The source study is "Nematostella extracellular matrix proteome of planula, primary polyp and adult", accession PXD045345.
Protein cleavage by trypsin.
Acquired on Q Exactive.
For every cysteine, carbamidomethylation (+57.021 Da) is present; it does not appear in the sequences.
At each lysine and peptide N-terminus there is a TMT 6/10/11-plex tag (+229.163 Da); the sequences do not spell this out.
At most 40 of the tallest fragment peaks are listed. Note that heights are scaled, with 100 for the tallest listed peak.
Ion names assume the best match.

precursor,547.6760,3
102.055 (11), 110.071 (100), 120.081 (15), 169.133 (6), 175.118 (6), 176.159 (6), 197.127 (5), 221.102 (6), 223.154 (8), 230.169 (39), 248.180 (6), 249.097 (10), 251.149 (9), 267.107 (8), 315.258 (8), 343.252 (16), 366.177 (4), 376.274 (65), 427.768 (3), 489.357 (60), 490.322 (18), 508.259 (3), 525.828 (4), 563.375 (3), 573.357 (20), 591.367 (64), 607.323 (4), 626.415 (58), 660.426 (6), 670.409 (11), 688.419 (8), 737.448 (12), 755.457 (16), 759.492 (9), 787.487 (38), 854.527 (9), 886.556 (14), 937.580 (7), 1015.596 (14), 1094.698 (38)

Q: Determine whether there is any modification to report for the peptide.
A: No modifications to list.

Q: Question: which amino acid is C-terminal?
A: It is lysine (K).

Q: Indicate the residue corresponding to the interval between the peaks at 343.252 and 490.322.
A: A gap of 147.070 fits phenylalanine (F), residue mass 147.068.

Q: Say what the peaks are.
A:
376.274: y1+
489.357: y2+
626.415: y3+
755.457: y4+
854.527: y5+
427.768: y5++
525.828: y7++
343.252: b1+
490.322: b2+
591.367: b3+
688.419: b4+
787.487: b5+
886.556: b6+
1015.596: b7+
737.448: y4-H2O+
573.357: b3-H2O+
670.409: b4-H2O+
315.258: a1+
563.375: a3+
660.426: a4+
759.492: a5+
169.133: internal PV-CO
197.127: internal PV
223.154: internal HL-CO
249.097: internal EH-H2O
251.149: internal HL
267.107: internal EH
366.177: internal VEH
102.055: imm(E)
110.071: imm(H)
120.081: imm(F)
230.169: whole tag

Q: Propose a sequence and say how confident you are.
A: IFTPVVEHLK, very high

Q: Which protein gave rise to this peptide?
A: RNA-binding protein pno1 (pno1, A7RP64), residues 81 to 90 (not unique: other genes encoding it, 1).

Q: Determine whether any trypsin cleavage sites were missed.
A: None.

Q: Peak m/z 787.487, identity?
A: The annotation at m/z 787.487 is b5+, which stands for the first 5 residues (IFTPV), charge 1+.

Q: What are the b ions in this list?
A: b1, b2, b3, b4, b5, b6 and b7.